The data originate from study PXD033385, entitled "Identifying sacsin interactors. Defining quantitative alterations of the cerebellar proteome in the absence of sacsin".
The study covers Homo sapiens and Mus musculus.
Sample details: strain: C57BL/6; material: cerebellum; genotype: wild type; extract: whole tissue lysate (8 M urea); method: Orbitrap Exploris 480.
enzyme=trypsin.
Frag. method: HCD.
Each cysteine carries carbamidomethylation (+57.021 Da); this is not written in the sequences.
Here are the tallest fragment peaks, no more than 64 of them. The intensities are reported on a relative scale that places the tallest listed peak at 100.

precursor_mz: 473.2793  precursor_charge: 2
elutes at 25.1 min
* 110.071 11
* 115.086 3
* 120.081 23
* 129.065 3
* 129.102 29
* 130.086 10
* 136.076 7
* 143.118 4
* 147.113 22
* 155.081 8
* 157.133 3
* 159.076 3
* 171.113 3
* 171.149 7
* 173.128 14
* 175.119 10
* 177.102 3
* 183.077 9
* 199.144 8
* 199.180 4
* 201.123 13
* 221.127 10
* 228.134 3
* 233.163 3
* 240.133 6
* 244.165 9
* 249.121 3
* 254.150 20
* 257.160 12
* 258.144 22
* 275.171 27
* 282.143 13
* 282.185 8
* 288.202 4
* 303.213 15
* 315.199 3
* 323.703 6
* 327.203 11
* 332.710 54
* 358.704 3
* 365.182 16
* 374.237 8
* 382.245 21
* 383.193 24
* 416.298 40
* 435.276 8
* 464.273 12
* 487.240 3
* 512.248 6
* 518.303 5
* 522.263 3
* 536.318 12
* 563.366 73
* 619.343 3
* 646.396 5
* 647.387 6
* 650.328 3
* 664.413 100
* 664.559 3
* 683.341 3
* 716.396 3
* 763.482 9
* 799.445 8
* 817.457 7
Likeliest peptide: (pyro)-EAVTFLRK
Certainty: 75%
Competing matches: anything else - 25%
Observed mass: 944.544 Da
Peak annotations:
* 664.413 = y5
* 563.366 = y4
* 332.710 = y5(2+)
* 416.298 = y3
* 129.102 = y1-H2O
* 383.193 = b4
* 120.081 = imm. F
* 147.113 = y1
* 382.245 = y6(2+)
* 254.150 = a3
* 365.182 = b4-H2O
* 303.213 = y2
* 173.128 = VT-CO internal
* 282.143 = b3
* 201.123 = VT internal
* 464.273 = p-H2O(2+)
* 221.127 = TF-CO internal
* 130.086 = y1-NH3
* 183.077 = b2
* 763.482 = y6
* 155.081 = a2
* 799.445 = b7
* 282.185 = y4(2+)
* 323.703 = y5-H2O(2+)
* 647.387 = y5-NH3
* 512.248 = b5-H2O
* 646.396 = y5-H2O
* 143.118 = AV-CO internal
* 171.113 = AV internal
* 249.121 = TF internal